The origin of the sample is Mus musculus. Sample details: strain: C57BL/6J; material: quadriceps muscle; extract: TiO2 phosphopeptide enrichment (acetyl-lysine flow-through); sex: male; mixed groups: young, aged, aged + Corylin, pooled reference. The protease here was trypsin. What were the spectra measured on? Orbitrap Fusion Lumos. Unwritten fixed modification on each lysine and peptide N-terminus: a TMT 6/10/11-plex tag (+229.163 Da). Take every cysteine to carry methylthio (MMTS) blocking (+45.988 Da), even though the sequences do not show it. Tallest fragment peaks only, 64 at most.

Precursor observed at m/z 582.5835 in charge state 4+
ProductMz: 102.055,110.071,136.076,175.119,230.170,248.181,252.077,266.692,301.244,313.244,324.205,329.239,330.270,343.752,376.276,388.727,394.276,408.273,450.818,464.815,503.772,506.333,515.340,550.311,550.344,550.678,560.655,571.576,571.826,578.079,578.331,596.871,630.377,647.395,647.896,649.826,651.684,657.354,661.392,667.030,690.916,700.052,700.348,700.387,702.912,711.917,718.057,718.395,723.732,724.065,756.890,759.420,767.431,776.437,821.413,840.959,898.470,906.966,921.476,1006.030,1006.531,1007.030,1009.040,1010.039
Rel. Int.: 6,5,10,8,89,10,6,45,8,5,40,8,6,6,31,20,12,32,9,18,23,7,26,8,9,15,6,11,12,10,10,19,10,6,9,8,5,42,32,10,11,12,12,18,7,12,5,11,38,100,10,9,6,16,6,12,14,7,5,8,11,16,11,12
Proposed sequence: VKELTYQ[Deamidated]TEEDRK - very high, 99%
Formula: C94[13C]12H174N21[15N]3O33 | Theoretical neutral mass: 2326.2989 Da | Mass error: +2.6 ppm | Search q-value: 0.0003
Peak labels:
102.055 → Imm-E
136.076 → Imm-Y
230.170 → intact tag
266.692 → y(2)++
301.244 → a(1)+
324.205 → y(3)++
329.239 → b(1)+
343.752 → b(2)++
376.276 → y(1)+
388.727 → y(4)++
408.273 → b(3)++
464.815 → b(4)++
503.772 → y(6)++
506.333 → b(5)-H2O++
515.340 → b(5)++
578.079 → precursor-H2O++++
578.331 → precursor-NH3++++
596.871 → b(6)++
630.377 → y(3)-NH3+
649.826 → y(8)++
661.392 → b(7)++
667.030 → y(12)+++
700.348 → y(9)++
702.912 → b(8)-H2O++
711.917 → b(8)++
756.890 → y(10)++
759.420 → y(4)-NH3+
767.431 → b(9)-H2O++
776.437 → precursor+++
821.413 → y(11)++
840.959 → b(10)++
898.470 → b(11)++
1006.531 → y(6)+